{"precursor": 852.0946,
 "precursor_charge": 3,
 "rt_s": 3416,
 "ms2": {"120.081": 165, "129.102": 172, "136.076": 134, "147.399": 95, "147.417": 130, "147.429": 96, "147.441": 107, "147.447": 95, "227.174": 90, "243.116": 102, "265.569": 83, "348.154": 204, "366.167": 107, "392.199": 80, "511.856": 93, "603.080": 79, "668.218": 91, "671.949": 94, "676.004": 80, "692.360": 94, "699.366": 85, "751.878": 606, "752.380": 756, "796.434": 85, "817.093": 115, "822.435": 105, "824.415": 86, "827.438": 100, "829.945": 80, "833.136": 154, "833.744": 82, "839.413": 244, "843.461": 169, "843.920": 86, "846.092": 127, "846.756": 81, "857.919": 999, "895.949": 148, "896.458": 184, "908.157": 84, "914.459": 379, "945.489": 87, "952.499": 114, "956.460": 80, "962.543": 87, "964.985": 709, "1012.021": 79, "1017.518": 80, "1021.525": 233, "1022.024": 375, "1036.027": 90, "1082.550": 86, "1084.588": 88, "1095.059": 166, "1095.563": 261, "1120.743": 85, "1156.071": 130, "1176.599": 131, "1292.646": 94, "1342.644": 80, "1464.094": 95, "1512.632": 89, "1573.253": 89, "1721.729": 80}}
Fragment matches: y13++ 751.878 | y15++ +PD 857.919 | y16++ +I 914.459 | y17++ +T 964.985 | y18++ +L 1021.525 | y19++ +F 1095.059 | y20++ +Y 1176.599 | b3 +TTY 366.167 | b3-H2O 348.154 | b7-H2O 822.435 | prec-H2O+++ 846.092 | imm(F) 120.081 | imm(Y) 136.076 | y13++ M+1 752.380 | y18++ M+1 1022.024 | y19++ M+1 1095.563
Matches:
1. TTYFLTIPDPWDSRWVSGVTGR, 0.90
PTMs: none
Calculated mass: 2553.2652 Da
Error: -1.3 ppm
Intensity explained: 53%
Backbone bonds with an ion: 7 of 21
Stretches of unproven order: P8-D9, P10-R22

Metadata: Conditions of this sample: run type: standard. Method used for fragmentation: HCD. The sample consists of synthetic peptides.